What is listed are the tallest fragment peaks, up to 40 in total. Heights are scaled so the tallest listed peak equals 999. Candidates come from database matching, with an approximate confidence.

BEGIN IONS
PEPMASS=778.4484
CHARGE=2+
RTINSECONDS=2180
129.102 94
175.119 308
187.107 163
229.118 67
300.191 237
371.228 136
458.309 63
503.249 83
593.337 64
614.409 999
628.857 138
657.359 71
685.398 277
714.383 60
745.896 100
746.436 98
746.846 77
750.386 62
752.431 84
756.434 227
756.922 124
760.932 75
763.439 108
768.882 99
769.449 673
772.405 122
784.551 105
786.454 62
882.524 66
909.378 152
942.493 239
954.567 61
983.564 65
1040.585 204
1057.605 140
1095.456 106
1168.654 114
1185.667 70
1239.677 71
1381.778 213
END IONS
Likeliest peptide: SVLAQGTLGDLRVAR
Reliability: 99%
Modified residues: none
Formula: C66H118N22O21
Precursor error: -1.2 ppm
Matched intensity: 68%
Backbone bonds with an ion: 8 of 14
Residues the ladder does not order: S1-V2, G6-T7, G9-D10, L11-A14
Explained peaks: 175.12 y1, 614.41 y5, 786.45 y7, 1057.61 y10, 1185.67 y11, 593.34 y11 2+, 628.86 y12 2+, 685.40 y13 2+, 187.11 b2, 300.19 b3, 371.23 b4, 657.36 b7, 942.49 b10, 1381.78 b14, 983.56 y9-NH3, 1040.59 y10-NH3, 1239.68 y12-NH3, 752.43 b8-H2O, 769.45 precursor-H2O 2+, 229.12 DL internal

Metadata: The sample: run type: standard. The fragments were produced by HCD. Material: synthetic peptides.